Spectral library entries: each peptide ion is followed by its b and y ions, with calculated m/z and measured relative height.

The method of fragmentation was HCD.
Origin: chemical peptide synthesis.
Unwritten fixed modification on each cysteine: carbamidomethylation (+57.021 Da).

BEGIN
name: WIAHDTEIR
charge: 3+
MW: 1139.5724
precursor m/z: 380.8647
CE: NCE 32
175.12:35 (y1)
288.20:84 (y2)
385.69:100 (y6++)
417.25:16 (y3)
421.21:31 (y7++)
477.75:7 (y8++)
518.29:56 (y4)
633.32:87 (y5)
770.38:15 (y6)
841.42:7 (y7)
END

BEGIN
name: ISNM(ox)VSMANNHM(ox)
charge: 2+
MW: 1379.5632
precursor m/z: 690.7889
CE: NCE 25
166.05:15 (y1)
201.12:6 (b2)
303.11:6 (y2)
315.17:9 (b3)
417.16:6 (y3)
462.20:27 (b4)
531.20:18 (y4)
533.71:6 (y9++)
561.27:19 (b5)
590.73:38 (y10++)
602.24:31 (y5)
608.27:2 (b11++)
634.25:21 (y11++)
648.30:4 (b6)
733.28:24 (y6)
779.34:4 (b7)
820.31:100 (y7)
919.38:35 (y8)
1066.41:12 (y9)
1180.45:4 (y10)
1267.49:5 (y11)
END

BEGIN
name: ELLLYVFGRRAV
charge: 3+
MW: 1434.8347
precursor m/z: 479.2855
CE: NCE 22
118.09:2 (y1)
243.13:5 (b2)
353.21:4 (y6++)
356.22:1 (b3)
402.75:18 (y7++)
484.28:100 (y8++)
540.82:67 (y9++)
597.36:56 (y10++)
653.90:2 (y11++)
END

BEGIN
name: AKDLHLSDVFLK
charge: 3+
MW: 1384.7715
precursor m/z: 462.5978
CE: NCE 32
147.11:85 (y1)
200.14:14 (b2)
260.20:47 (y2)
283.16:27 (b5++)
315.17:14 (b3)
339.70:3 (b6++)
407.27:32 (y3)
428.25:8 (b4)
440.73:29 (b8++)
479.77:63 (y8++)
490.26:21 (b9++)
506.33:28 (y4)
536.31:15 (y9++)
563.80:8 (b10++)
565.31:62 (b5)
593.83:60 (y10++)
621.36:19 (y5)
657.87:31 (y11++)
708.39:100 (y6)
765.43:3 (b7)
821.48:61 (y7)
880.45:17 (b8)
958.54:10 (y8)
979.52:39 (b9)
1126.59:20 (b10)
END

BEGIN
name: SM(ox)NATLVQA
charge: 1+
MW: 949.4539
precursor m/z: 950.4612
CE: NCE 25
218.11:11 (y2)
235.07:8 (b2)
317.18:6 (y3)
349.12:12 (b3)
420.15:33 (b4)
430.27:6 (y4)
521.20:29 (b5)
531.31:11 (y5)
602.35:3 (y6)
634.29:66 (b6)
733.35:100 (b7)
861.41:32 (b8)
END

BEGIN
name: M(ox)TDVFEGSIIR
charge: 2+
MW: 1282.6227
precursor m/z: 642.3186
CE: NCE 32
175.12:12 (y1)
249.09:45 (b2)
288.20:5 (y2)
364.12:32 (b3)
401.29:4 (y3)
411.23:2 (y7++)
463.19:11 (b4)
488.32:5 (y4)
545.34:52 (y5)
674.38:48 (y6)
821.45:100 (y7)
920.52:31 (y8)
1035.55:41 (y9)
1136.59:10 (y10)
END

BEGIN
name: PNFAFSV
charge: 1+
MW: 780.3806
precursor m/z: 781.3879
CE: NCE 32
205.12:7 (y2)
212.10:88 (b2)
352.19:6 (y3)
359.17:100 (b3)
430.21:62 (b4)
570.29:2 (y5)
577.28:14 (b5)
664.31:6 (b6)
END

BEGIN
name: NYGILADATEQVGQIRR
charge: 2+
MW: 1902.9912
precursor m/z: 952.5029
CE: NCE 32
175.12:12 (y1)
278.11:14 (b2)
335.14:19 (b3)
448.22:10 (b4)
561.30:2 (b5)
579.32:100 (y10++)
629.38:2 (y5)
636.84:4 (y11++)
672.35:2 (y12++)
728.90:4 (y13++)
747.37:6 (b7)
785.44:2 (y14++)
813.95:10 (y15++)
856.51:6 (y7)
895.48:5 (y16++)
1157.64:8 (y10)
1272.67:4 (y11)
1343.70:3 (y12)
END

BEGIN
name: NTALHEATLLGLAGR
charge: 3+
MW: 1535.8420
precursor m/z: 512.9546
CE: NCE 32
175.12:4 (y1)
208.63:2 (y4++)
216.10:5 (b2)
232.14:6 (y2)
293.69:3 (y6++)
303.18:17 (y3)
416.26:12 (y4)
419.71:1 (b8++)
473.28:100 (y5)
537.28:3 (b5)
569.32:7 (y11++)
586.37:36 (y6)
661.38:4 (y13++)
666.32:6 (b6)
699.45:6 (y7)
711.91:2 (y14++)
737.36:8 (b7)
800.50:4 (y8)
838.41:19 (b8)
871.54:4 (y9)
951.49:10 (b9)
1000.58:4 (y10)
1121.59:2 (b11)
1137.64:1 (y11)
END

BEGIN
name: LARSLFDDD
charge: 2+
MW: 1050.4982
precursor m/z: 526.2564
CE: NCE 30
134.04:39 (y1)
185.13:15 (b2)
249.07:74 (y2)
341.23:13 (b3)
344.71:4 (b6++)
364.10:13 (y3)
402.22:21 (b7++)
428.26:9 (b4)
459.74:21 (b8++)
511.17:7 (y4)
541.35:69 (b5)
688.41:77 (b6)
803.44:100 (b7)
867.38:15 (y7)
918.47:44 (b8)
938.42:13 (y8)
END